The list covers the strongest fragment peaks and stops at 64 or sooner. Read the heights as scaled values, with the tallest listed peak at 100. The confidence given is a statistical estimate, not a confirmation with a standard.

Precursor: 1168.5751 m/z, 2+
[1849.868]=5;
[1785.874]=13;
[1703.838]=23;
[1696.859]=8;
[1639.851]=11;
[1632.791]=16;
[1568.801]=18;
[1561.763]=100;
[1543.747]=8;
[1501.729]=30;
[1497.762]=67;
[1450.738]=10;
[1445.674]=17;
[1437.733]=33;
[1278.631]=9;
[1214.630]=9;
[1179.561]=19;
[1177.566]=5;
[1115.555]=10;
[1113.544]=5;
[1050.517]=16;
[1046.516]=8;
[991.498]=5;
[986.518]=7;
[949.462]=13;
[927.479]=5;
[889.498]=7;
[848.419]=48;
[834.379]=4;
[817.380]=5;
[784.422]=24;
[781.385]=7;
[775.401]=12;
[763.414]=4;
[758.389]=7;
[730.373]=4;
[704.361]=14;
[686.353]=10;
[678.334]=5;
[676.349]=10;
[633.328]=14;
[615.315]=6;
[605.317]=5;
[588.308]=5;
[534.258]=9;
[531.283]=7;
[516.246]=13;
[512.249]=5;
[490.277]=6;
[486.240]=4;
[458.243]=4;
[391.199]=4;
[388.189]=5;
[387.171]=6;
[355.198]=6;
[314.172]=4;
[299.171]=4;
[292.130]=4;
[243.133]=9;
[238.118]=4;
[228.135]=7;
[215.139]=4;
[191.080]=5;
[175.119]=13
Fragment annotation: 848.419 (y(8)); 949.462 (y(9) +T); 1050.517 (y(10) +T); 1179.561 (y(11) +E); 1278.631 (y(12) +V); 1561.763 (y(14) +PW); 781.385 (y(14)²⁺); 1632.791 (y(15) +A); 1703.838 (y(16) +A); 243.133 (b(2) +EL); 534.258 (b(5) +YAG); 633.328 (b(6) +V); 704.361 (b(7) +A); 775.401 (b(8) +A); 784.422 (y(8)-CH4SO); 986.518 (y(10)-CH4SO); 1115.555 (y(11)-CH4SO); 1214.630 (y(12)-CH4SO); 1497.762 (y(14)-CH4SO); 1543.747 (y(14)-H2O); 1568.801 (y(15)-CH4SO); 1785.874 (y(17)-NH3); 388.189 (b(3)-H2O); 516.246 (b(5)-H2O); 615.315 (b(6)-H2O); 686.353 (b(7)-H2O); 215.139 (a(2)); 228.135 (int. AGV); 292.130 (int. YAG); 299.171 (int. AGVA); 391.199 (int. YAGV); 512.249 (int. PWVE)
Proposed peptides: {"ELYAGVAAPWVETTPSGAEM[Oxidation]IK": "fairly confident"}
Modifications: oxidation on M20; Formula: C105H162N24O34S; Mass error: -2.1 ppm; Share of listed intensity explained: 67%; Bonds covered: 10 of 21; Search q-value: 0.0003; Source protein: UDP-glucose 6-dehydrogenase (ywqF1, A0ABY3Z2H8); Location: 179-200; Organism: Streptomyces rimosus; Observed mass: 2335.136 Da

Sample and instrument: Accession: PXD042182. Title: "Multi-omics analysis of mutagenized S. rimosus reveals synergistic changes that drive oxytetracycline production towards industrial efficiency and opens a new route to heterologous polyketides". The sample was obtained from Streptomyces rimosus subsp. rimosus. Experimental condition: material: cells. The proteins were cleaved with trypsin. The instrument used was Q Exactive HF. Note that fragments of known charge are reported as if singly charged.